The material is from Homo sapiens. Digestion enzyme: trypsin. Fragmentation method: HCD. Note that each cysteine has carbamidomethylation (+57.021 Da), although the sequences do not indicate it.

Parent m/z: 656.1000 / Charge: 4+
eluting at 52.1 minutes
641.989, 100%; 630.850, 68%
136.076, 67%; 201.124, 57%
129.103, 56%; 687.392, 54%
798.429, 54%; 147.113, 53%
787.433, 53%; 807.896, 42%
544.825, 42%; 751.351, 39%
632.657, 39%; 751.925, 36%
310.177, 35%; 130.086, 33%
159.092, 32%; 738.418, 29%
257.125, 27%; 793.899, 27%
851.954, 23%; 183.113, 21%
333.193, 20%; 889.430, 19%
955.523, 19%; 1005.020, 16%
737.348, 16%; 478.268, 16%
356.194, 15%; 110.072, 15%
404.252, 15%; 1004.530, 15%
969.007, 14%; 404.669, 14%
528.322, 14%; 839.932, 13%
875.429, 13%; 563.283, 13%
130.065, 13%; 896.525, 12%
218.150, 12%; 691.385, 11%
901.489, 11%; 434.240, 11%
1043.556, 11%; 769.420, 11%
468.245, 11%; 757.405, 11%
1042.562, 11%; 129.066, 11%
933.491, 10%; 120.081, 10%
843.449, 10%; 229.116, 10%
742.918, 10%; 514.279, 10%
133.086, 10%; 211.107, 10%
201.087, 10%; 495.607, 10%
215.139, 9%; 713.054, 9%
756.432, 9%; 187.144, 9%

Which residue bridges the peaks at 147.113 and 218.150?
Here the gap is 71.037, a match for alanine (A) with its residue mass of 71.037.

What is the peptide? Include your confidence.
EVSGIKAAYEAELGDARKTLDSVAK (prob. 0.99)

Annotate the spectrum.
ion	m/z
y(1)	147.113
y(2)	218.150
y(4)	404.252
y(10)++	544.825
y(12)++	630.850
y(13)++	687.392
y(15)++	787.433
y(16)++	851.954
y(17)++	933.491
y(18)++	969.007
y(19)++	1004.530
y(22)+++	769.420
y(23)+++	798.429
b(2)	229.116
b(8)	756.432
y(1)-H2O	129.103
y(1)-NH3	130.086
y(16)-NH3++	843.449
b(2)-H2O	211.107
b(5)-H2O	468.245
b(8)-H2O	738.418
b(9)-H2O	901.489
b(16)-H2O++	793.899
b(20)-NH3++	1043.556
a(2)	201.124
TL-CO internal	187.144
EA internal	201.087
TL internal	215.139
KAAY internal	434.240
Imm-Y	136.076

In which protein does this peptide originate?
Prelamin-A/C (LMNA, P02545), residues 73 to 97.